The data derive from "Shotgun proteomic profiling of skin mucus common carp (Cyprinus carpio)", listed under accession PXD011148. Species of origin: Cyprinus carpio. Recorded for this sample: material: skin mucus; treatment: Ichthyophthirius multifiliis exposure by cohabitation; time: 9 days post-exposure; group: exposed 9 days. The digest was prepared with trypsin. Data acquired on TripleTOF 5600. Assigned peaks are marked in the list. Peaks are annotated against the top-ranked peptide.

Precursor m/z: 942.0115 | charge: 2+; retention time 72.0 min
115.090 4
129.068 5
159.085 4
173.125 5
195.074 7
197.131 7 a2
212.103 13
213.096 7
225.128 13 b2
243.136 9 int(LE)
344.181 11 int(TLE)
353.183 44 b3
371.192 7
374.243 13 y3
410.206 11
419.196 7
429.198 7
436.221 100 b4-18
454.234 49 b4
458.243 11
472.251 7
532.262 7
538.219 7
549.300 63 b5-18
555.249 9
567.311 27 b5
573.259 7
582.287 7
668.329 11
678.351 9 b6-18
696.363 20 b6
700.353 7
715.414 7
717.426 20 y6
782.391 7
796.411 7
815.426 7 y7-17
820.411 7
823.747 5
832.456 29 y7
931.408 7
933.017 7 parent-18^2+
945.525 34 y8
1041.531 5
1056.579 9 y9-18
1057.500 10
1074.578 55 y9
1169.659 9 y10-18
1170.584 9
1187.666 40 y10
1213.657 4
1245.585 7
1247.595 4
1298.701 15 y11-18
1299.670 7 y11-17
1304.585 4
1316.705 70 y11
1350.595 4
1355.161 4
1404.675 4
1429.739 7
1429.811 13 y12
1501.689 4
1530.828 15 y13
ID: (-17.03)-QIQTLEIELDSQKNLK
Confidence: 99%
Competing matches: none in contention
PTMs: cyclisation to pyroglutamate on the N-terminus
Formula: C82H139N21O29
Calculated mass: 1882.0048 Da
Precursor error: +2.0 ppm
Matched intensity: 73%